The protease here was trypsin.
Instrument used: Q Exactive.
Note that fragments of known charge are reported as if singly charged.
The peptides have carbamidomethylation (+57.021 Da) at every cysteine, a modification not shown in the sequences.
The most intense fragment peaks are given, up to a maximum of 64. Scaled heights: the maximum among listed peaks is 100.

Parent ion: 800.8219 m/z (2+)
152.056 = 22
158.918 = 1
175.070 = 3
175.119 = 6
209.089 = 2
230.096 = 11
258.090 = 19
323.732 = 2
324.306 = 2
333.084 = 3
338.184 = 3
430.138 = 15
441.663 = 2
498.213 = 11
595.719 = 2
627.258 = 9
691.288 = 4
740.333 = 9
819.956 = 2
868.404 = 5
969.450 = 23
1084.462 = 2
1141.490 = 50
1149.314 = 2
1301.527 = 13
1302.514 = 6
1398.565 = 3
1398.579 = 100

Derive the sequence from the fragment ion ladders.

The precursor, m/z 800.8219 with charge state 2+, has neutral mass 1599.629 Da.

y ions: C-terminus first, starting mass water plus a proton (19.018):
y1 175.119: +156.101 = R
y2 338.184: +163.065 = Y
y3 498.213: +160.029 = C(+57.02)
y4 627.258: +129.045 = E
y5 740.333: +113.075 = L/I
y6 868.404: +128.071 = Q
y7 969.450: +101.046 = T
y8 1084.462: +115.012 = D
y9 1141.490: +57.028 = G
y10 1301.527: +160.037 = C(+57.02)
y11 1398.579: +97.052 = P
The gap from the last y ion to the whole peptide (MH+) is 202.06, which corresponds to a gap (could be D + S, in either order)

These steps get as far as [202.06]PCGDTQLECYR, leaving the gaps open. I and L are not distinguished.

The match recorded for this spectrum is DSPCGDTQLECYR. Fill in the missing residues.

Gap 202.06 -> DS (202.059)
The whole peptide comes to 1599.629 Da, against 1599.629 measured.

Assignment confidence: firm
Assigned peaks: a2 at 175.070 | y1 at 175.119 | internal PC-CO at 230.096 | internal PC at 258.090 | internal CGD at 333.084 | y2 at 338.184 | internal PCGD at 430.138 | y3 at 498.213 | y4 at 627.258 | y11-NH3 2+ at 691.288 | y5 at 740.333 | y6 at 868.404 | y7 at 969.450 | y8 at 1084.462 | y9 at 1141.490 | y10 at 1301.527 | y11 at 1398.579